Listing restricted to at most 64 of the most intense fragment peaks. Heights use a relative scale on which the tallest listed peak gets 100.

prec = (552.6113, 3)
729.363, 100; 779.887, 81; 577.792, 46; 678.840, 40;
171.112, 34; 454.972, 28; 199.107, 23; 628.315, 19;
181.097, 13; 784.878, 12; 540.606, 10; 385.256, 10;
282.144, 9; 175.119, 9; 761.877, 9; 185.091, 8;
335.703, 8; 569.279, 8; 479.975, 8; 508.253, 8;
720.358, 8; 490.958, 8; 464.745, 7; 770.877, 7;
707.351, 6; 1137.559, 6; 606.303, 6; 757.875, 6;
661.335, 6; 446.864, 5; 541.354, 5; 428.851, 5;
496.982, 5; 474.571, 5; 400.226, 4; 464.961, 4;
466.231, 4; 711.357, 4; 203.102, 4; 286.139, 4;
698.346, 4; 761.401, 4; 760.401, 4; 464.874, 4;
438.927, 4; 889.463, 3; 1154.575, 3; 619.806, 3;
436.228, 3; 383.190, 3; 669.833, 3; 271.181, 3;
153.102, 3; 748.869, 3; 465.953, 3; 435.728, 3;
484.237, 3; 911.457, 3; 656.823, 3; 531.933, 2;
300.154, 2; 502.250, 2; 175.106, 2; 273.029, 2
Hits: {"PTTTTPEEEERPLR": 0.99}
Modified residues: none
Monoisotopic mass: 1654.8162 Da
Error: -2.5 ppm
Species: Homo sapiens
Observed mass: 1654.812 Da
Peak identities: a_2 at 171.112, int TT-CO at 175.106, y_1 at 175.119, b_2-H2O at 181.097, int TT-H2O at 185.091, b_2 at 199.107, int TT at 203.102, y_4^2 at 271.181, b_3-H2O at 282.144, b_3 at 300.154, y_5^2 at 335.703, b_4-H2O at 383.190, y_3 at 385.256, y_6^2 at 400.226, y_7^2 at 464.745, b_5-H2O at 484.237, b_5 at 502.250, y_4 at 541.354, y_9-NH3^2 at 569.279, y_9^2 at 577.792, y_10-NH3^2 at 619.806, y_10^2 at 628.315, y_11-H2O^2 at 669.833, y_11^2 at 678.840, y_12-H2O^2 at 720.358, y_12^2 at 729.363, y_13-H2O^2 at 770.877, y_13^2 at 779.887, y_7-NH3 at 911.457, y_9-NH3 at 1137.559, y_9 at 1154.575

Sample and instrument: The sample was obtained from Homo sapiens. Fragmentation was done with HCD.